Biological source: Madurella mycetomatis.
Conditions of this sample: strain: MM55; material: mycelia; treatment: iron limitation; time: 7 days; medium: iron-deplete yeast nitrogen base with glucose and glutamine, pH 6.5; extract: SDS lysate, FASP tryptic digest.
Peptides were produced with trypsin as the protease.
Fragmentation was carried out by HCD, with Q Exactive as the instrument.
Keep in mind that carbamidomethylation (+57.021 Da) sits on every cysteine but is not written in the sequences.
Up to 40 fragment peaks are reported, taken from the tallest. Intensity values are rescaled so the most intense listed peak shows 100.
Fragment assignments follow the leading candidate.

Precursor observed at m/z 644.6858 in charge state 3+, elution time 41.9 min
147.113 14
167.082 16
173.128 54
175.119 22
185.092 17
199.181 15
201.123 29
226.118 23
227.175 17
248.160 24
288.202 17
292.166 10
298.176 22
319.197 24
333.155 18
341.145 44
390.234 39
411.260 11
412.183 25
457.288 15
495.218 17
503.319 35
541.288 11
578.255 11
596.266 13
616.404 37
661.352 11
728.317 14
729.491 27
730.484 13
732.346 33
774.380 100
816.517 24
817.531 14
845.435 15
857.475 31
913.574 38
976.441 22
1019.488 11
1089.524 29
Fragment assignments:
147.113  y1
248.160  y2
292.166  b2
298.176  int. PSL
319.197  y3
341.145  int. PQD
390.234  y4
411.260  int. PSLI
412.183  int. PQDA
457.288  y9++
503.319  y5
616.404  y6
729.491  y7
816.517  y8
913.574  y9
1019.488  b9
Rank 1: YKPQDATTNPSLILAATK (confidence 99%)
Elemental formula: C86H142N22O28
Calculated monoisotopic mass: 1931.0364 Da
Precursor mass error: -0.4 ppm
Bonds covered: 10 of 17
Source protein: Transaldolase (MMYC01_207653, A0A175VW03)
Location: 28-45
Species: Madurella mycetomatis
Precursor neutral mass: 1931.036 Da